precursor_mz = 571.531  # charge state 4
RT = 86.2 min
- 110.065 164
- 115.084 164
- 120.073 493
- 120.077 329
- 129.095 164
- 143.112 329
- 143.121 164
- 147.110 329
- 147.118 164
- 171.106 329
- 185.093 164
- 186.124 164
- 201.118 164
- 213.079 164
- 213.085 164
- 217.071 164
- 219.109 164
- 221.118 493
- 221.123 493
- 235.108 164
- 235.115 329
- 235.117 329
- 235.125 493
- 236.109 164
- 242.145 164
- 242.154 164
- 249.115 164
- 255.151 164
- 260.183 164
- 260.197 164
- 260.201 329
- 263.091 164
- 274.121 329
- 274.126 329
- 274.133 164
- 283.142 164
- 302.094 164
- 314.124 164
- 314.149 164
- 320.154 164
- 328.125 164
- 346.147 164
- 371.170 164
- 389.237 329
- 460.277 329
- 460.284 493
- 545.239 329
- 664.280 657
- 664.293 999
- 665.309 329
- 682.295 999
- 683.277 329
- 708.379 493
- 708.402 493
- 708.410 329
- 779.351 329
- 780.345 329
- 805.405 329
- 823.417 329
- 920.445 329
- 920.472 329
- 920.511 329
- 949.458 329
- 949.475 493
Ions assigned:
| m/z | ion |
|---|---|
| 260.197 | y_2 +LK |
| 389.237 | y_3 +E |
| 460.277 | y_4 +A |
| 708.402 | y_6 +TF |
| 823.417 | y_7 +D |
| 920.472 | y_8 +P |
| 235.117 | b_2 +HP |
| 682.295 | b_7 |
| 779.351 | b_8 +P |
| 949.458 | b_10 +LG |
| 805.405 | y_7-H2O |
| 274.133 | b_3-H2O |
| 664.280 | b_7-H2O |
| 283.142 | internal PGGA |
| 545.239 | internal PGGAFD |
Possible sequences:
1) HPGGAFDPLGLADDPDTFAELK (0.90)
PTMs: none
Elemental formula: C103H151N25O34
Calculated mass: 2282.0855 Da
Bonds covered: 10 of 21

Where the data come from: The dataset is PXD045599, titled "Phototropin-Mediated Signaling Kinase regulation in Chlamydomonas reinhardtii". The sample is from Chlamydomonas reinhardtii. Digestion: trypsin. MS/MS acquired on TripleTOF 5600.